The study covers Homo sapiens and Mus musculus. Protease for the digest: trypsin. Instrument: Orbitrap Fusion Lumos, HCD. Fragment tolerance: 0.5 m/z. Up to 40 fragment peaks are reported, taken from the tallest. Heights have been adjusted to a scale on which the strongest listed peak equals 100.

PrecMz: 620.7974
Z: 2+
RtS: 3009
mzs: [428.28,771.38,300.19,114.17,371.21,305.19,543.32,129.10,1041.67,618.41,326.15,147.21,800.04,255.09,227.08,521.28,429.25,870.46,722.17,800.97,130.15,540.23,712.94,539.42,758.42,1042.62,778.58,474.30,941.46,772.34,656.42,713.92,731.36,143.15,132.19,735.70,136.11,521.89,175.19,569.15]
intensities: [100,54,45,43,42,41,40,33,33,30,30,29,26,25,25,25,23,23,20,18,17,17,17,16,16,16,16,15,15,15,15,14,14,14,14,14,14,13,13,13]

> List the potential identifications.
C(+125.05)AAVDVEPPSK (0.99)

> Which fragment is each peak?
[(147.21, "y1"), (428.28, "y4"), (656.42, "y6"), (771.38, "y7"), (870.46, "y8"), (941.46, "y9"), (300.19, "b2"), (371.21, "b3"), (129.10, "y1-H2O"), (539.42, "y5-H2O"), (540.23, "y5-NH3"), (429.25, "y4 M+1"), (772.34, "y7 M+1")]

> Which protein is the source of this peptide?
Spliceosome associated factor 3, U4/U6 recycling protein (SART3, Q15020, Homo sapiens), residues 670 to 680.

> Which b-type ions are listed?
b2 and b3.

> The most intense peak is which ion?
The signal at m/z 428.28 is annotated y4: the last 4 residues (PPSK), charge 1+.

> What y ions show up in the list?
y1, y4, y6, y7, y8 and y9.